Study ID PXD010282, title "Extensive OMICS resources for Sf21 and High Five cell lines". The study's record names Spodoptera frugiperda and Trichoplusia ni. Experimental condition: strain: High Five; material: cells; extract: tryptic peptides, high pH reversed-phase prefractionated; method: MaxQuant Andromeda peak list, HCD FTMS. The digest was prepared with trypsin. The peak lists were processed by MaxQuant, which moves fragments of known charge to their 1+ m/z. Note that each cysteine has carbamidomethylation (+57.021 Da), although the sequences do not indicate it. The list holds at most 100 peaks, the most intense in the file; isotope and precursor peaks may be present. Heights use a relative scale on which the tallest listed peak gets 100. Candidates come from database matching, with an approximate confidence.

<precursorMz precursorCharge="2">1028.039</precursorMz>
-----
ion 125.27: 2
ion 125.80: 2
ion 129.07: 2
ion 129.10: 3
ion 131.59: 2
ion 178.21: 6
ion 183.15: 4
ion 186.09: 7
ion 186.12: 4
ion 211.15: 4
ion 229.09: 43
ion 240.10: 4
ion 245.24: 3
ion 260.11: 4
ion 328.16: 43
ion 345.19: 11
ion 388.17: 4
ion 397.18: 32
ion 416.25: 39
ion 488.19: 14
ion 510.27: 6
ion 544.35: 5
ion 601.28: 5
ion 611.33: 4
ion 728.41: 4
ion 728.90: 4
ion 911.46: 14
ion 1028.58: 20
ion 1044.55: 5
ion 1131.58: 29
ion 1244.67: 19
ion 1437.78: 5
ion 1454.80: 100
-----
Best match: [Carbamyl]-GQVCLPIISAENWKPATK (85%)
Mods: carbamylation on the N-terminus
Chemical formula: C91H147N25O27S
Calculated mass: 2054.0619 Da
Bonds covered: 9 of 17
Source protein: Ubiquitin-conjugating enzyme E2-18 kDa (LOC118274732, A0A2H1V4K3)
Taxon: Spodoptera frugiperda
Precursor neutral mass: 2054.063 Da
Order taken from the database: G1-Q2, P6-I7, A10-W13, P15-K18
Matched peaks: 129.10 (y1-H2O); 183.15 (int. LP-CO); 211.15 (int. LP); 229.09 (b2); 260.11 (int. VC); 328.16 (b3); 416.25 (y4); 488.19 (b4); 544.35 (y5); 601.28 (b5); 1044.55 (y9); 1131.58 (y10); 1244.67 (y11); 1437.78 (y13-NH3); 1454.80 (y13)